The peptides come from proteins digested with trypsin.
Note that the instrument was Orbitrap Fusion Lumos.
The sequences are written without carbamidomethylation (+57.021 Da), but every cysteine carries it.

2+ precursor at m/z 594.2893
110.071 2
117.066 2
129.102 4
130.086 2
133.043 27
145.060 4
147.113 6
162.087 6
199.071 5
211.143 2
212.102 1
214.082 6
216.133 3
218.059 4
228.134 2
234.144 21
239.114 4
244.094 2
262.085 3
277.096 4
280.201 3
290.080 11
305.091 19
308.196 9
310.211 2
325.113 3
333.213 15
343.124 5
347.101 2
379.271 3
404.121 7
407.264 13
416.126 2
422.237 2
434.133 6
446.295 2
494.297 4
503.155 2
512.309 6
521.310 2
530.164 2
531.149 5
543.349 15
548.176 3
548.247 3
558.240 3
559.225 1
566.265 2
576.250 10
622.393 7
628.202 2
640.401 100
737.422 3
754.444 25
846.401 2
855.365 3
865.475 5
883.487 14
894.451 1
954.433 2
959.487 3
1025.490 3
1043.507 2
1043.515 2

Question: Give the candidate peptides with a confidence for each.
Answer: SGCENPPIVSK (99%)

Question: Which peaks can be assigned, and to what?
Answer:
640.401 y6
133.043 C(cam) immonium
754.444 y7
234.144 y2
305.091 b3
543.349 y5
333.213 y3
883.487 y8
407.264 internal-PPIV
290.080 internal-CE
308.196 internal-PPI
404.121 internal-CEN
622.393 y6-18
434.133 b4
147.113 y1
865.475 y8-18
531.149 b5-17
494.297 internal-PPIVS
145.060 b2
129.102 y1-18
277.096 a3
218.059 internal-GC
262.085 internal-CE-28
216.133 y2-18
737.422 y7-17
548.176 b5
855.365 b8
347.101 internal-GCE
1043.515 y9
211.143 internal-PI
310.211 internal-PIV
422.237 internal-NPPI
446.295 y4
130.086 y1-17
117.066 a2
954.433 b9
628.202 b6-17
530.164 b5-18
416.126 b4-18
244.094 internal-EN
212.102 internal-NP

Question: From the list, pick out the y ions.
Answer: y1, y2, y3, y4, y5, y6, y7, y8 and y9.

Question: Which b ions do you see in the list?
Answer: b2, b3, b4, b5, b8 and b9.

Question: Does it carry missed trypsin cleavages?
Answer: Count: 0.